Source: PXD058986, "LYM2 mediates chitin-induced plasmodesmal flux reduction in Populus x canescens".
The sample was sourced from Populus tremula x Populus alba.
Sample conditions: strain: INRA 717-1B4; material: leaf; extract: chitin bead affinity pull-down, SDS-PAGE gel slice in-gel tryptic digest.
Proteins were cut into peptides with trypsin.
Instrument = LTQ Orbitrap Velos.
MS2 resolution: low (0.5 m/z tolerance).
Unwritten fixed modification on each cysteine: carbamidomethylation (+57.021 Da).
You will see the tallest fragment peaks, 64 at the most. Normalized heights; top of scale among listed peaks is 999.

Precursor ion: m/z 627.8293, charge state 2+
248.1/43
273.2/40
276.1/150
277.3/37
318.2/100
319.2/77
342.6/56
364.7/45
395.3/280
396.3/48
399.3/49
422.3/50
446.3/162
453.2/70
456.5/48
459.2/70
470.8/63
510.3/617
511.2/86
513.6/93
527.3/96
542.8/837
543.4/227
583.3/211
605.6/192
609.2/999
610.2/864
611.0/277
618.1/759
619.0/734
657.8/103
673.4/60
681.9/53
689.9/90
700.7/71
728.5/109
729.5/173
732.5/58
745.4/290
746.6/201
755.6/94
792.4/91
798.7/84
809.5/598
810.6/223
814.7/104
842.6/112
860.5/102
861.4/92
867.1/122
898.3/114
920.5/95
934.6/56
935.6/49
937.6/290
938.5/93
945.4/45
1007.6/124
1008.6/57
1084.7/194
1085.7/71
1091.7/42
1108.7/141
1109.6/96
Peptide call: GLFQWLDFTK, probability 0.99
Mods: none | Chemical formula: C62H87N13O15 | Precursor mass error: -0.3 ppm | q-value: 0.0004 | Observed mass: 1253.644 Da
Fragment matches: 248.1 y2 | 395.3 y3 | 510.3 y4 | 809.5 y6 | 937.6 y7 | 1084.7 y8 | 542.8 y8²⁺ | 318.2 b3 | 446.3 b4 | 745.4 b6 | 860.5 b7 | 1007.6 b8 | 1108.7 b9 | 920.5 y7-NH3 | 728.5 b6-NH3 | 1091.7 b9-NH3 | 396.3 y3 M+1 | 511.2 y4 M+1 | 810.6 y6 M+1 | 938.5 y7 M+1 | 1008.6 b8 M+1 | 1085.7 y8 M+1 | 1109.6 b9 M+1